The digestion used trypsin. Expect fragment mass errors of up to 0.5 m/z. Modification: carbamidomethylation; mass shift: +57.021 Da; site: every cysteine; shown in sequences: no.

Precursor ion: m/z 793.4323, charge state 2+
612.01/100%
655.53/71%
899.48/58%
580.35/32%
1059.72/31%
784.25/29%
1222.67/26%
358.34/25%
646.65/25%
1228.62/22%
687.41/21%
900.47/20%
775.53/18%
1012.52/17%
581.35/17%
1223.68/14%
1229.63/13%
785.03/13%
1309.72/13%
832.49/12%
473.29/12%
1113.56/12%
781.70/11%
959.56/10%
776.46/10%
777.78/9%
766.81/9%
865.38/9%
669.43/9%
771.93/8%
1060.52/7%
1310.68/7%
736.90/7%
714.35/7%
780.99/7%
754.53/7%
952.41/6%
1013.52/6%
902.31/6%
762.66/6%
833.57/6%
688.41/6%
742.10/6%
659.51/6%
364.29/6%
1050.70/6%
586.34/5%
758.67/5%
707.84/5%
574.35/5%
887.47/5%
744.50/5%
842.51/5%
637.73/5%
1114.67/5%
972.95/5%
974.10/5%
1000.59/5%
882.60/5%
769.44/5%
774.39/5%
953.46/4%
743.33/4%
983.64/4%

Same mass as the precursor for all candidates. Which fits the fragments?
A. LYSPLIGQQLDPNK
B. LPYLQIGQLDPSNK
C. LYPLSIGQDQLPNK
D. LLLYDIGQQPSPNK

A - LYSPLIGQQLDPNK. How many b and y ions does each candidate match? 19 for A, 3 for B, 12 for C and 3 for D.

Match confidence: near certain, 99%
Peak assignments: 358.34 (y3), 364.29 (b3), 473.29 (y4), 574.35 (b5), 586.34 (y5), 612.01 (y11++), 655.53 (y12++), 659.51 (a6), 669.43 (b6-H2O), 687.41 (b6), 688.41 (b6 iso1), 714.35 (y6), 736.90 (y13++), 744.50 (b7), 784.25 (precursor-H2O++), 842.51 (y7), 899.48 (y8), 900.47 (y8 iso1), 983.64 (b9-NH3), 1000.59 (b9), 1012.52 (y9), 1013.52 (y9 iso1), 1113.56 (b10), 1114.67 (b10 iso1), 1222.67 (y11), 1223.68 (y11 iso1), 1228.62 (b11), 1229.63 (b11 iso1), 1309.72 (y12), 1310.68 (y12 iso1)